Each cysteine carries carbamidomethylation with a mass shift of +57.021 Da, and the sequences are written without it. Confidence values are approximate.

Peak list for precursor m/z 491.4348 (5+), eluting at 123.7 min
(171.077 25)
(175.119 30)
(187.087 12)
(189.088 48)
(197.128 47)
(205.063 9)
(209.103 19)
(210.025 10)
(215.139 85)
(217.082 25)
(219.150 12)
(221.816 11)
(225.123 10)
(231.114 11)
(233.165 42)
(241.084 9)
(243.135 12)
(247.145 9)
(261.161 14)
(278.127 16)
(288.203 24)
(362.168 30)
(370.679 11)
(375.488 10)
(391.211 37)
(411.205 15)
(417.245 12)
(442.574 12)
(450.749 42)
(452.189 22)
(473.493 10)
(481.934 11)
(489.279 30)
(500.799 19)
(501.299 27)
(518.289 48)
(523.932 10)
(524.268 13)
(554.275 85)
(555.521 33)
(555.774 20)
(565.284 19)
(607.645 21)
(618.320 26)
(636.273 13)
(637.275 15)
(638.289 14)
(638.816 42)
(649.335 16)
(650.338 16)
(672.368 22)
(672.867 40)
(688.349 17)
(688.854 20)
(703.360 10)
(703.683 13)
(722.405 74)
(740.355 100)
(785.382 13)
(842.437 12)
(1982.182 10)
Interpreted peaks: 175.119 y_1 +R | 288.203 y_2 +L | 489.279 y_5 +SGG | 618.320 y_6 +E | 450.749 y_9^2 +GPK | 565.284 y_11^2 +ND | 638.816 y_12^2 +F | 688.349 y_13^2 +V | 523.932 y_15^3 +GH | 217.082 b_2 +SE | 189.088 a_2 | 524.268 y_15^3+i | 688.854 y_13^2+i
Peptide call: SEESNSHLGHVFNDGPKESGGLR, high
Monoisotopic mass: 2452.1367 Da
Precursor error: +0.4 ppm
Backbone bonds with an ion: 10 of 22
From protein: Peptide methionine sulfoxide reductase MsrB (msrB, P65451)
Species: Staphylococcus aureus
Measured neutral mass: 2452.138 Da
Order not fixed by the main ion series: S1-E2, E3-L8, G9-H10, N13-D14, G15-K17, S19-G21

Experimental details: In terms of species, the sample is from Staphylococcus aureus. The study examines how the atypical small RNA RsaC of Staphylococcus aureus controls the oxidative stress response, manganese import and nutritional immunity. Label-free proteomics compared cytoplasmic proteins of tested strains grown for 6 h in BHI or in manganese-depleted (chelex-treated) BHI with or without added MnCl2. Cytoplasmic protein extracts from cells grown 6 h, trypsin digestion, label-free spectral count nanoLC-MS/MS (TripleTOF 5600 or Q Exactive), in triplicate. Sample details: material: cytoplasmic proteins; method: label-free nanoLC-MS/MS. The peptides result from digestion with trypsin.